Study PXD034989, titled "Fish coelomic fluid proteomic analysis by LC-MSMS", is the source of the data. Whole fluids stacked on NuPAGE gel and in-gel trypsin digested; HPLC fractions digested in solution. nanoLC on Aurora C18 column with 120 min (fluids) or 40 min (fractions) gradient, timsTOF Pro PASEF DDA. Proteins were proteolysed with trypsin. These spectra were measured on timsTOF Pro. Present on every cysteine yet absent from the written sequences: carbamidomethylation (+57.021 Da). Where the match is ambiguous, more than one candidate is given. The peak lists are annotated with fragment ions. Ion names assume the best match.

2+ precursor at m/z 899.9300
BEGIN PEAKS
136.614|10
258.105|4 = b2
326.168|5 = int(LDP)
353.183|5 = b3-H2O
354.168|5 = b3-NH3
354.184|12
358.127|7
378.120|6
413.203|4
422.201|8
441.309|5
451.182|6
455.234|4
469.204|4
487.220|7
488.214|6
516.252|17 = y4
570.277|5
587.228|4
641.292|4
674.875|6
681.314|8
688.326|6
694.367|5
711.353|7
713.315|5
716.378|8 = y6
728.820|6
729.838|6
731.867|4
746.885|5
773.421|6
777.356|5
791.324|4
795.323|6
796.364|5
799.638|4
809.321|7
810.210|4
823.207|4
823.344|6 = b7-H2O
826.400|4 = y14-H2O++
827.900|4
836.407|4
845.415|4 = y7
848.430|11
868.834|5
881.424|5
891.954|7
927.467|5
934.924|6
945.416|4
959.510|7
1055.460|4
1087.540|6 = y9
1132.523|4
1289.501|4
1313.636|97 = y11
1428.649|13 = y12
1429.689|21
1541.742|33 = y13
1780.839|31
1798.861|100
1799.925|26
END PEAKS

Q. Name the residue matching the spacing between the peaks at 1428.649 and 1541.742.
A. The distance between the peaks is 113.093, which fits the residue mass of leucine or isoleucine (L/I), 113.084.

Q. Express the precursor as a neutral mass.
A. Result 1797.845 Da; calc: (m/z − 1.00728) × 2.

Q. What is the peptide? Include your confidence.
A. EQLDPEELETVTMHK
Reliability: confident
Runners-up: none

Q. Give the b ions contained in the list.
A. b2.

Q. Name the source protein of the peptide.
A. UDP-glucose ceramide glucosyltransferase-like 1 (LOC110495750, A0A8C7SMG8, Oncorhynchus mykiss), residues 636 to 650 (shared; other genes: 3).